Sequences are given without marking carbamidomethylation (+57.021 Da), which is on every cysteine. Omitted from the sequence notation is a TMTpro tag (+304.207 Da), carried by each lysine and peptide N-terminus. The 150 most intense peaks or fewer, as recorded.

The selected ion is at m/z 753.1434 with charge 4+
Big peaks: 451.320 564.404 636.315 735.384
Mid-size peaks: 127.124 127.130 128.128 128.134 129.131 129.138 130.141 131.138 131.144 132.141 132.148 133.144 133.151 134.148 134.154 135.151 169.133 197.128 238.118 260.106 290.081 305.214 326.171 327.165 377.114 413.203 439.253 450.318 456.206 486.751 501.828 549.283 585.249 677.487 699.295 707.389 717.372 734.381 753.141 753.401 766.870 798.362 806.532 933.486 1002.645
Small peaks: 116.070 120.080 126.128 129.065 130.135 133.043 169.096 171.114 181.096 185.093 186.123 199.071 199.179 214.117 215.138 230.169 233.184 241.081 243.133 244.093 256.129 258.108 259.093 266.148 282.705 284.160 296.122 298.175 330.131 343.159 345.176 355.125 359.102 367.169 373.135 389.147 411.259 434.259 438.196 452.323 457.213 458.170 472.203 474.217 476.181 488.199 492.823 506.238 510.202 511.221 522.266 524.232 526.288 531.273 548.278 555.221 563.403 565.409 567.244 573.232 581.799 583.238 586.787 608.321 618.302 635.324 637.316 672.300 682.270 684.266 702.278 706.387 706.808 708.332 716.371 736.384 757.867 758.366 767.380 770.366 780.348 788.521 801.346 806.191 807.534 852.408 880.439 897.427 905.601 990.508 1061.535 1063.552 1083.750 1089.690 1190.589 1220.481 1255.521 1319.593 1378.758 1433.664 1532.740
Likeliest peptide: EDSVPTGAEENVVCESPVEIIK [very strong, 99%]
Mods: only the fixed ones; Precursor error: -2.1 ppm; Cleavages seen: 18 of 21; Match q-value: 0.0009; Protein: Breast carcinoma-amplified sequence 1 (BCAS1, O75363); Position in protein: 384-405; Order taken from the database: P5-T6, E10-N11, C14-E15
Assigned peaks: 126.128 = tag reporter, 127.124 = tag reporter, 127.130 = tag reporter, 128.128 = tag reporter, 128.134 = tag reporter, 129.065 = internal GA, 129.131 = tag reporter, 129.138 = tag reporter, 130.135 = tag reporter, 130.141 = tag reporter, 131.138 = tag reporter, 131.144 = tag reporter, 132.141 = tag reporter, 132.148 = tag reporter, 133.043 = imm. C(cam), 133.144 = tag reporter, 133.151 = tag reporter, 134.148 = tag reporter, 134.154 = tag reporter, 135.151 = tag reporter, 169.133 = internal VP-CO, 185.093 = internal SP, 186.123 = internal NV-CO, 197.128 = internal VP, 214.117 = internal NV, 215.138 = internal EI-CO, 238.118 = internal PTG-H2O, 241.081 = internal EE-H2O, 243.133 = internal EI, 244.093 = internal EN, 256.129 = internal PTG, 258.108 = internal GAE, 259.093 = internal EE, 260.106 = internal VC, 266.148 = internal SVP-H2O, 282.705 = y2 2+, 284.160 = internal SVP, 290.081 = internal CE, 298.175 = internal VPT, 305.214 = whole tag, 326.171 = internal PVE, 327.165 = internal PTGA, 330.131 = internal AEE, 343.159 = internal ENV, 355.125 = internal EEN-H2O, 359.102 = internal CES-H2O, 373.135 = internal EEN, 377.114 = internal CES, 389.147 = internal VCE, 413.203 = internal ESPV, 434.259 = b1, 439.253 = internal PVEI, 451.320 = y1, 452.323 = y1 iso1, 456.206 = internal PTGAE, 457.213 = internal PTGAE iso1, 472.203 = internal EENV, 476.181 = internal VCES, 492.823 = y6-H2O 2+, 501.828 = y6 2+, 531.273 = b2-H2O, 549.283 = b2, 564.404 = y2, 565.409 = y2 iso1, 585.249 = internal PTGAEE, 608.321 = a3, 618.302 = b3-H2O, 636.315 = b3, 637.316 = b3 iso1, 677.487 = y3, 707.389 = a4, 717.372 = b4-H2O, 735.384 = b4, 736.384 = b4 iso1, 753.141 = p 4+, 788.521 = y4-H2O, 806.532 = y4, 807.534 = y4 iso1, 905.601 = y5, 933.486 = b6, 990.508 = b7, 1002.645 = y6, 1061.535 = b8, 1089.690 = y7, 1190.589 = b9, 1378.758 = y9, 1433.664 = b11, 1532.740 = b12

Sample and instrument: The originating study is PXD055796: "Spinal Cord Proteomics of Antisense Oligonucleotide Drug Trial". The sample under study is from Homo sapiens. Recorded for this sample: run type: fraction series; material: spinal cord tissue; extract: high-pH reversed-phase peptide fraction; fraction: 43. The protein sample was treated with trypsin for digestion. Peptides were fragmented with HCD and the spectra were recorded on Orbitrap Astral.